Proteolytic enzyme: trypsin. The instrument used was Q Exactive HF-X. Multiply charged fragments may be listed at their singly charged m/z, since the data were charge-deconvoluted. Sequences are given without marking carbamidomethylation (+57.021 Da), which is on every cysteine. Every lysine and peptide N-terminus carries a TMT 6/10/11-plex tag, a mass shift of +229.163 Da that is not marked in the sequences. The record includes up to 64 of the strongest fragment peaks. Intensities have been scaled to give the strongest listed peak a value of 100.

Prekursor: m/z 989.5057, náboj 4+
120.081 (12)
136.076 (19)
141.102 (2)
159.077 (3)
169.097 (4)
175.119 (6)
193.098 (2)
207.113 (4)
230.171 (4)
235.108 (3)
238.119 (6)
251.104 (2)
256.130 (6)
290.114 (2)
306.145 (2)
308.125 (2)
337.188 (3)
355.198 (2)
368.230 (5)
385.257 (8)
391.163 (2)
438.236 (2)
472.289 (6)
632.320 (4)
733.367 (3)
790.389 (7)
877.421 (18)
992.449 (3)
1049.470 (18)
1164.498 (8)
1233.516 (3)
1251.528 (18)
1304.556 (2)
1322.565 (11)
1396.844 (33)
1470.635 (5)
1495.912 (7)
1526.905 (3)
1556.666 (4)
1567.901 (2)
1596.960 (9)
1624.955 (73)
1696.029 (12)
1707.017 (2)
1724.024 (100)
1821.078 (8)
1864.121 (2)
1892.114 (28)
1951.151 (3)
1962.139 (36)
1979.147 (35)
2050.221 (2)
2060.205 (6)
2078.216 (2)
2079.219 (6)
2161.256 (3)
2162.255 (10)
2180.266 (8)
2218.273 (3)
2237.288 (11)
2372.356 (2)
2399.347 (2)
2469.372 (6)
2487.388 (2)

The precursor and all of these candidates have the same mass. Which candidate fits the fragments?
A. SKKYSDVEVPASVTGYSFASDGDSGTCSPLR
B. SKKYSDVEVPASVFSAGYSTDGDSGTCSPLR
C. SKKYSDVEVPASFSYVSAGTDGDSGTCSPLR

Choose A, SKKYSDVEVPASVTGYSFASDGDSGTCSPLR. Totals of matched b and y ions: 22 for A, 18 for B and 18 for C.

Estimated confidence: high, 99%
Assigned peaks: F immonium at 120.08, Y immonium at 136.08, internal PA-CO at 141.10, internal AS at 159.08, internal PA at 169.10, y1 at 175.12, internal SF-CO at 207.11, intact tag at 230.17, internal SF at 235.11, internal PAS-H2O at 238.12, internal YS at 251.10, internal PAS at 256.13, internal GYS-H2O at 290.11, internal SFA at 306.15, internal GYS at 308.13, internal VPAS at 355.20, y3-NH3 at 368.23, y3 at 385.26, y4 at 472.29, y5 at 632.32, y6 at 733.37, y7 at 790.39, y8 at 877.42, y9 at 992.45, y10 at 1049.47, y11 at 1164.50, y12-H2O at 1233.52, y12 at 1251.53, y13-H2O at 1304.56, y13 at 1322.57, b6 at 1396.84, b7 at 1495.91, y15 at 1556.67, a8 at 1596.96, b8 at 1624.96, a9 at 1696.03, b9 at 1724.02, b10 at 1821.08, a11 at 1864.12, b11 at 1892.11, a12 at 1951.15, b12 at 1979.15, a13 at 2050.22, b13-H2O at 2060.21, b13 at 2078.22, b14-H2O at 2161.26, b15-H2O at 2218.27, b16 at 2399.35, b17-NH3 at 2469.37